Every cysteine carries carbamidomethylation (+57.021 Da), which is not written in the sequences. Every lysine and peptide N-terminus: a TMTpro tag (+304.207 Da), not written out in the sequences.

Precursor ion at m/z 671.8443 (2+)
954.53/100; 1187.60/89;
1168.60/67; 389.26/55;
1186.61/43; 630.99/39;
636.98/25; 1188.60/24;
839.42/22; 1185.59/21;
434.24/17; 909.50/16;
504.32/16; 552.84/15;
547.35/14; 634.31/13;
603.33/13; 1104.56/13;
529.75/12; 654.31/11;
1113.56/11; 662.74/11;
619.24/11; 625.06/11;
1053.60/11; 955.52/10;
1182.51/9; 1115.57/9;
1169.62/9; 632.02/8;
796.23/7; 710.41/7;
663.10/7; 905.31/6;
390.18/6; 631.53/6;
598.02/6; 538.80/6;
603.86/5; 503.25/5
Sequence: EIYEDVDR 0.99
PTMs: only the fixed ones
Calculated mass: 1341.6737 Da
Precursor error: +0.3 ppm
Share of listed intensity explained: 46%
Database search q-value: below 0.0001
Identified fragments: 389.26 [y3], 390.18 [y3 M+1], 434.24 [b1], 504.32 [y4], 547.35 [b2], 662.74 [prec-H2O++], 710.41 [b3], 839.42 [b4], 909.50 [y7], 954.53 [b5], 955.52 [b5 M+1], 1053.60 [b6], 1168.60 [b7], 1169.62 [b7 M+1]

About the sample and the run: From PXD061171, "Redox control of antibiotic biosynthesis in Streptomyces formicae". Biological source: Streptomyces formicae. Recorded for this sample: material: whole-cell biomass; medium: SFM agar; time: 5 days growth. Proteolysis was carried out with trypsin. The instrument was Orbitrap Eclipse, and the fragmentation method was CID. Fragment m/z values are accurate only to about 0.5.